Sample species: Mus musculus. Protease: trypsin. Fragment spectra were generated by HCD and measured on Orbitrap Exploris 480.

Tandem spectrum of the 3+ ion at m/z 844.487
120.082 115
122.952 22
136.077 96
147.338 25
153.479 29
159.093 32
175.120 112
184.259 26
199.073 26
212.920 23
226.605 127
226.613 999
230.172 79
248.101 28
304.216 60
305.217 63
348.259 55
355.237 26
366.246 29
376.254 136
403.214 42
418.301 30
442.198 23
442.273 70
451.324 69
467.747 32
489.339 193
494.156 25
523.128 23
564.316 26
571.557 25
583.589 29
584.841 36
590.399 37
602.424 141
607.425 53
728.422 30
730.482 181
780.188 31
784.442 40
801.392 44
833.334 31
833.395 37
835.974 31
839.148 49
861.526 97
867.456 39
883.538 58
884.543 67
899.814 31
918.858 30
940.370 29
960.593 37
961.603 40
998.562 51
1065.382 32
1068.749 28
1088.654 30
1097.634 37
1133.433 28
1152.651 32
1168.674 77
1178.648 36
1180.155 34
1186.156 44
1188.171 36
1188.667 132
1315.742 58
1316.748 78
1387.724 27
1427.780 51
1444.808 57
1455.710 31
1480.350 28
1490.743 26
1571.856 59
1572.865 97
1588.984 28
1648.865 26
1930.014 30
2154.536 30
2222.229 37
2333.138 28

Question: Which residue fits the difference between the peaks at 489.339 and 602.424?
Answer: Peak-to-peak difference 113.085; matches leucine or isoleucine (L/I), residue mass 113.084.

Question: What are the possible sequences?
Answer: (+304.21)-ALLQMVQQFAVDFEK(+304.21)R
Confidence in the match: very high, 99%
Also possible: -

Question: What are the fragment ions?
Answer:
* 120.082 = imm F
* 175.120 = y1
* 304.216 = y2++
* 305.217 = tag ion
* 348.259 = a1
* 355.237 = internal-LLQ
* 376.254 = b1
* 442.273 = y4++
* 489.339 = b2
* 584.841 = y7++
* 590.399 = y2-NH3
* 602.424 = b3
* 607.425 = y2
* 730.482 = b4
* 835.974 = y11++
* 861.526 = b5
* 883.538 = y4
* 960.593 = b6
* 961.603 = b6 isotope
* 998.562 = y5
* 1088.654 = b7
* 1097.634 = y6
* 1168.674 = y7
* 1315.742 = y8
* 1316.748 = y8 isotope
* 1571.856 = y10
* 1572.865 = y10 isotope
* 1930.014 = y13

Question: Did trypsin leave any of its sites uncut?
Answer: The missed-cleavage count is 1, with no cut after K15.

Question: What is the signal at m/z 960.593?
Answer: m/z 960.593 is identified as b6, representing the first 6 residues (ALLQMV), charge 1+.

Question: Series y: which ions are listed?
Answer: y1, y2, y4, y5, y6, y7, y8, y10, y11 and y13.

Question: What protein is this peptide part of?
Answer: Dynamin-1 (Dnm1, P39053), residues 328 to 343; number of other genes with the same peptide: 1.